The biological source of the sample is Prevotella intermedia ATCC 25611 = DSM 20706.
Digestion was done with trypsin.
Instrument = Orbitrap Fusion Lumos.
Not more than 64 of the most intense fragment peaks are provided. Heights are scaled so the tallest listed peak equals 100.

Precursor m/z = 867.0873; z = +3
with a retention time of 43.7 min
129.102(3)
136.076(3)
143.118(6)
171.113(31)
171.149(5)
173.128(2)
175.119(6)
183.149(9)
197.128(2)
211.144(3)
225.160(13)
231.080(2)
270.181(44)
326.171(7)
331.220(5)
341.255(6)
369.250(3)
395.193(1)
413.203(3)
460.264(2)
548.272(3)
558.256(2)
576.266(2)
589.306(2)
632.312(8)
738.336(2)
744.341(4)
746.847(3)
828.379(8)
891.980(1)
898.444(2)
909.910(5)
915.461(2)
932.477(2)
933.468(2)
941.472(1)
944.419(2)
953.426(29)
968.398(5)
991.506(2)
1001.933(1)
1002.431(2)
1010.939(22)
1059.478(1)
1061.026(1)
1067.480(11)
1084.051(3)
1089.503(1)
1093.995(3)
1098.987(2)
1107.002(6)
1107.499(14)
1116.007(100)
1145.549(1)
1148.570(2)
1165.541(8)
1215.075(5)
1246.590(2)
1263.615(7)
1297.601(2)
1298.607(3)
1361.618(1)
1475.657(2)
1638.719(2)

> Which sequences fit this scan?
#1 VAVVPLDSYYNDTTELTEEERR: confident, 99%

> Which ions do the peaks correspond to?
136.076	immonium Y
143.118	a2+
171.113	b2+
175.119	y1+
183.149	PL-CO internal
197.128	VP internal
211.144	PL internal
270.181	b3+
326.171	PLD internal
331.220	y2+
341.255	a4+
369.250	b4+
413.203	PLDS internal
460.264	y3+
576.266	PLDSY internal
589.306	y4+
632.312	y10++
738.336	y12-NH3++
746.847	y12++
828.379	y13++
909.910	y14++
932.477	y7+
944.419	y15-H2O++
953.426	y15++
1001.933	y16-H2O++
1002.431	y16-NH3++
1010.939	y16++
1067.480	y17++
1107.002	y18-H2O++
1107.499	y18-NH3++
1116.007	y18++
1145.549	y9-NH3+
1165.541	y19++
1215.075	y20++
1246.590	y10-NH3+
1263.615	y10+
1361.618	y11-NH3+
1475.657	y12-NH3+
1638.719	y13-NH3+